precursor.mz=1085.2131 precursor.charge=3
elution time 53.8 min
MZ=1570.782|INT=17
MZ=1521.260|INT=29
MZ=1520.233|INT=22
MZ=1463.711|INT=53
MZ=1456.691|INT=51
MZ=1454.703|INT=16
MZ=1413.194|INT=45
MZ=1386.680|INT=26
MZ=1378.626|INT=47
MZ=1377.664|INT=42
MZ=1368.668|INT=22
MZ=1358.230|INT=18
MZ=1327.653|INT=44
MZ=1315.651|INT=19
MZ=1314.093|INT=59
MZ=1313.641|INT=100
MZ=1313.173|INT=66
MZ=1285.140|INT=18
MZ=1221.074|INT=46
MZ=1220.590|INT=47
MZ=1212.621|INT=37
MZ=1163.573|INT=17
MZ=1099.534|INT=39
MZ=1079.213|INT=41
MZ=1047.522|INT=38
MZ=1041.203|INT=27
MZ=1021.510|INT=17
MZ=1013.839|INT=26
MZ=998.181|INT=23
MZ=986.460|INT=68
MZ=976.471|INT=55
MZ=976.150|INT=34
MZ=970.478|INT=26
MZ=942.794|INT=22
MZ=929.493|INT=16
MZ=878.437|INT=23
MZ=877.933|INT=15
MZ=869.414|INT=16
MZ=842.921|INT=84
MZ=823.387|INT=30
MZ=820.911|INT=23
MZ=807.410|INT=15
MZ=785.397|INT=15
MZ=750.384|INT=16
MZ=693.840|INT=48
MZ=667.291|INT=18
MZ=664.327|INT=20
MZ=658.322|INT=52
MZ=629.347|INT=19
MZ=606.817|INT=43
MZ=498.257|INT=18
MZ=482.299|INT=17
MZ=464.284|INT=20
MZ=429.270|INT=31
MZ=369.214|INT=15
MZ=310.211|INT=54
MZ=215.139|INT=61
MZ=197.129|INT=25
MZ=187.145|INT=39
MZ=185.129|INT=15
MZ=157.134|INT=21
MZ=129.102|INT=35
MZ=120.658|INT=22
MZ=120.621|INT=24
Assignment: ITITAEGKDEQEALNALEDLIYRKFEED
Match confidence: secure
Alternative assignments: -
Modifications: none; Precursor mass error: +4.2 ppm; Matched intensity: 64%; Cleavages seen: 21 of 27; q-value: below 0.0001; From protein: Phosphotransferase system, phosphocarrier protein HPr (Amuc_1757, B2UML9); Residues: 61-88; Measured neutral mass: 3252.617 Da; Residues the ladder does not order: G7-K8, E10-E12, F25-D28
Peak identities:
MZ=1570.782|INT=17 (y27²⁺)
MZ=1521.260|INT=29 (unknown)
MZ=1520.233|INT=22 (y26²⁺)
MZ=1463.711|INT=53 (y25²⁺)
MZ=1456.691|INT=51 (y11)
MZ=1454.703|INT=16 (y25-H2O²⁺)
MZ=1413.194|INT=45 (y24²⁺)
MZ=1386.680|INT=26 (b13)
MZ=1378.626|INT=47 (unknown)
MZ=1377.664|INT=42 (y23²⁺)
MZ=1368.668|INT=22 (b13-H2O)
MZ=1358.230|INT=18 (b24²⁺)
MZ=1327.653|INT=44 (y10)
MZ=1315.651|INT=19 (b12)
MZ=1314.093|INT=59 (unknown)
MZ=1313.641|INT=100 (unknown)
MZ=1313.173|INT=66 (unknown)
MZ=1285.140|INT=18 (b23-H2O²⁺)
MZ=1221.074|INT=46 (unknown)
MZ=1220.590|INT=47 (y20²⁺)
MZ=1212.621|INT=37 (y9)
MZ=1163.573|INT=17 (unknown)
MZ=1099.534|INT=39 (y8)
MZ=1079.213|INT=41 (prec-H2O³⁺)
MZ=1047.522|INT=38 (unknown)
MZ=1041.203|INT=27 (unknown)
MZ=1021.510|INT=17 (b19²⁺)
MZ=1013.839|INT=26 (unknown)
MZ=998.181|INT=23 (unknown)
MZ=986.460|INT=68 (y7)
MZ=976.471|INT=55 (unknown)
MZ=976.150|INT=34 (unknown)
MZ=970.478|INT=26 (unknown)
MZ=942.794|INT=22 (unknown)
MZ=929.493|INT=16 (b9)
MZ=878.437|INT=23 (y14²⁺ M+1)
MZ=877.933|INT=15 (y14²⁺)
MZ=869.414|INT=16 (y14-NH3²⁺)
MZ=842.921|INT=84 (b16²⁺)
MZ=823.387|INT=30 (y6)
MZ=820.911|INT=23 (y13²⁺)
MZ=807.410|INT=15 (b15²⁺)
MZ=785.397|INT=15 (y12²⁺)
MZ=750.384|INT=16 (b14²⁺)
MZ=693.840|INT=48 (b13²⁺)
MZ=667.291|INT=18 (y5)
MZ=664.327|INT=20 (y10²⁺)
MZ=658.322|INT=52 (b12²⁺)
MZ=629.347|INT=19 (b6)
MZ=606.817|INT=43 (y9²⁺)
MZ=498.257|INT=18 (unknown)
MZ=482.299|INT=17 (b5-H2O)
MZ=464.284|INT=20 (unknown)
MZ=429.270|INT=31 (b4)
MZ=369.214|INT=15 (unknown)
MZ=310.211|INT=54 (b3-H2O)
MZ=215.139|INT=61 (b2)
MZ=197.129|INT=25 (b2-H2O)
MZ=187.145|INT=39 (a2)
MZ=185.129|INT=15 (int. AL)
MZ=157.134|INT=21 (int. AL-CO)
MZ=129.102|INT=35 (unknown)
MZ=120.658|INT=22 (unknown)
MZ=120.621|INT=24 (unknown)

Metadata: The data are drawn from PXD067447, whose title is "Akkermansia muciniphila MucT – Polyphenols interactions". The sample derives from Akkermansia muciniphila ATCC BAA-835. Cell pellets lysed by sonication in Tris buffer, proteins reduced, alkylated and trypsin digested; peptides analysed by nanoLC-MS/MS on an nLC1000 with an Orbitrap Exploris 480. Sample details: strain: MucT (ATCC BAA-835); material: cells; medium: basal medium; treatment: vehicle control; time: 21 h. Digestion of the proteins employed trypsin. Instrument = Orbitrap Exploris 480; fragmentation = HCD.